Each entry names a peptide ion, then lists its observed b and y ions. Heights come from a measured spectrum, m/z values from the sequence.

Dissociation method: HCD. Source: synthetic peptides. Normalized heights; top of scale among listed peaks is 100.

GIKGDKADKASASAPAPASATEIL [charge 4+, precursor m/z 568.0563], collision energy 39
(132.10,100.0) y_1
(171.11,17.0) b_2
(245.19,18.2) y_2
(299.21,4.5) b_3
(356.23,7.8) b_4
(457.26,4.8) b_9^2
(466.58,10.4) b_15^3
(471.26,8.5) b_5
(490.26,7.9) b_16^3
(492.78,6.4) b_10^2
(522.61,6.9) b_17^3
(536.29,5.4) b_11^2
(571.81,9.9) b_12^2
(575.30,4.2) b_19^3
(599.35,8.2) b_6
(615.33,15.2) b_13^2
(633.35,7.6) y_6
(650.85,52.4) b_14^2
(699.37,16.9) b_15^2
(700.37,7.7) y_22^3
(704.38,5.3) y_7
(734.89,83.3) b_16^2
(783.42,8.3) b_17^2
(785.42,15.0) b_8
(818.94,10.6) b_18^2
(862.45,5.2) b_19^2
(913.51,4.3) b_9
(1142.62,6.3) b_12
(1300.69,14.9) b_14
(1468.78,4.6) b_16

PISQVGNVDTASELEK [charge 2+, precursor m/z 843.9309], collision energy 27
(147.11,12.5) y_1
(211.14,40.3) b_2
(276.16,11.1) y_2
(298.18,23.3) b_3
(389.24,10.2) y_3
(426.23,50.2) b_4
(518.28,6.8) y_4
(525.30,53.9) b_5
(582.32,4.0) b_6
(605.31,13.5) y_5
(631.32,3.1) y_12^2
(676.35,10.1) y_6
(696.37,5.7) b_7
(738.86,11.3) y_14^2
(777.40,19.2) y_7
(795.44,13.6) b_8
(892.43,41.2) y_8
(910.46,4.1) b_9
(991.49,18.3) y_9
(1105.54,13.2) y_10
(1162.56,100.0) y_11
(1261.63,32.9) y_12
(1298.62,3.2) b_13
(1389.69,8.3) y_13
(1476.72,43.0) y_14

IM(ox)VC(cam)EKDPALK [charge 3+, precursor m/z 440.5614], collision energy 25
(147.11,14.3) y_1
(214.65,2.1) y_4^2
(260.20,5.4) y_2
(261.13,13.0) b_2
(331.23,1.4) y_3
(336.21,1.1) y_6^2
(360.20,3.0) b_3
(428.29,56.7) y_4
(446.70,26.5) b_7^2
(480.74,9.8) y_8^2
(495.23,3.4) b_8^2
(520.23,0.8) b_4
(530.28,64.4) y_9^2
(543.31,5.0) y_5
(587.29,3.2) b_10^2
(603.80,100.0) y_10^2
(649.27,0.8) b_5
(671.41,2.0) y_6
(800.45,2.8) y_7
(892.39,2.5) b_7
(960.48,4.2) y_8
(1060.48,6.0) b_9

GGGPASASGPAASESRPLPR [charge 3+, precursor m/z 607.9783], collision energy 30
(172.07,2.8) b_3
(175.12,7.8) y_1
(269.12,5.5) b_4
(272.17,3.2) y_2
(340.16,8.4) b_5
(363.22,3.4) y_6^2
(427.19,7.5) b_6
(482.31,2.3) y_4
(498.23,2.5) b_7
(590.83,16.5) y_11^2
(619.34,36.6) y_12^2
(662.85,86.6) y_13^2
(698.37,79.1) y_14^2
(741.89,100.0) y_15^2
(777.41,32.1) y_16^2
(825.93,5.3) y_17^2

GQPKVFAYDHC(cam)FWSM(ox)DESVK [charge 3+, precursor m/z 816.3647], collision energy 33
(147.11,55.7) y_1
(186.09,100.0) b_2
(246.18,25.2) y_2
(283.14,4.3) b_3
(333.21,41.9) y_3
(411.24,4.2) b_4
(462.26,45.6) y_4
(510.30,26.0) b_5
(572.28,16.7) b_10^2
(577.28,17.1) y_5
(652.30,15.8) b_11^2
(721.30,24.8) y_11^2
(724.32,10.8) y_6
(725.83,10.7) b_12^2
(728.41,3.9) b_7
(778.81,4.0) y_12^2
(811.35,42.9) y_7
(860.34,10.9) y_13^2
(895.86,16.1) y_14^2
(969.40,43.8) y_15^2
(997.43,36.7) y_8
(1006.50,24.1) b_9
(1018.93,47.6) y_16^2
(1082.98,12.2) y_17^2
(1131.50,32.5) y_18^2
(1144.50,34.3) y_9
(1304.53,18.9) y_10
(1441.59,4.7) y_11

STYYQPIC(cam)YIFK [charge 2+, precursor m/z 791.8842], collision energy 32
(147.11,3.7) y_1
(189.09,6.8) b_2
(294.18,11.8) y_2
(352.15,20.9) b_3
(407.27,5.4) y_3
(470.75,2.8) y_7^2
(515.21,5.2) b_4
(570.33,9.0) y_4
(643.27,0.5) b_5
(730.36,16.8) y_5
(843.44,4.8) y_6
(853.41,0.6) b_7
(940.50,100.0) y_7
(1068.55,8.7) y_8
(1231.62,14.1) y_9
(1394.68,3.9) y_10

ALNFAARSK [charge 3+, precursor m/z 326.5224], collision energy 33
(147.11,28.7) y_1
(185.13,9.4) b_2
(234.14,5.4) y_2
(266.66,5.3) y_5^2
(340.20,6.5) y_6^2
(390.25,6.9) y_3
(461.28,52.7) y_4
(532.32,100.0) y_5
(679.39,30.1) y_6
(793.43,6.0) y_7